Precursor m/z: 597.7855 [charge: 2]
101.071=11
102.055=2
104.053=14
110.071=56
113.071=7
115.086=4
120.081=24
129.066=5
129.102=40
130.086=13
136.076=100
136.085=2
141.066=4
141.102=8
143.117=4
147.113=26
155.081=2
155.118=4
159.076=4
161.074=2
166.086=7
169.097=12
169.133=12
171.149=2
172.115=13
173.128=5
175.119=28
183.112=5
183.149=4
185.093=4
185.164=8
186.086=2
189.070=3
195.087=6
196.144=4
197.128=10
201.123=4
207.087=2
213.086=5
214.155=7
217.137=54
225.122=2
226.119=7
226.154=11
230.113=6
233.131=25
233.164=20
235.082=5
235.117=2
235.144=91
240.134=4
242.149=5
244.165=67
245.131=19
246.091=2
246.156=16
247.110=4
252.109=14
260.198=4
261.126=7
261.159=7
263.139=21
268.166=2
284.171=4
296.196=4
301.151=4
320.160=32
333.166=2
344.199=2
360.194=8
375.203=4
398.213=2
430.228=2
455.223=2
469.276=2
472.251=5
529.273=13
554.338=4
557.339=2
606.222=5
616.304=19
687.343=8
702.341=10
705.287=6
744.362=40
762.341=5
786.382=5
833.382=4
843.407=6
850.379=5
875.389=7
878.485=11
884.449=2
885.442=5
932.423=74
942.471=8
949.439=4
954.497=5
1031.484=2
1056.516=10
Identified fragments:
- y1, 175.119
- y2, 246.156
- y4, 472.251
- y5, 529.273
- y6, 616.304
- y7, 687.343
- y8, 744.362
- y10, 932.423
- y11, 1031.484
- b2, 263.139
- b3, 320.160
- y4-NH3, 455.223
- b2-H2O, 245.131
- a2, 235.144
- GA-CO internal, 101.071
- GA internal, 129.066
- AS-H2O internal, 141.066
- GP internal, 155.081
- AS internal, 159.076
- GM-CO internal, 161.074
- GM internal, 189.070
- GMG internal, 246.091
- imm E, 102.055
- imm M, 104.053
- imm Y, 136.076
Match: YVGMGASGPEAR
Assignment confidence: 90%
Calculated monoisotopic mass: 1193.5499 Da; Error: +5.5 ppm; Backbone bonds with an ion: 10 of 11; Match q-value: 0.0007; Observed mass: 1193.556 Da; Residues the ladder does not order: P9-E10

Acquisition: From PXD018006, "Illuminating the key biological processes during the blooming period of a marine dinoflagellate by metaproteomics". Species sampled: Prorocentrum donghaiense. Sample details: material: cells (field phytoplankton); setting: coastal sea, dinoflagellate bloom area; extract: tryptic peptides, high-pH reversed-phase fraction. The peptides come from proteins digested with trypsin. Instrument: Q Exactive HF (fragmentation by HCD).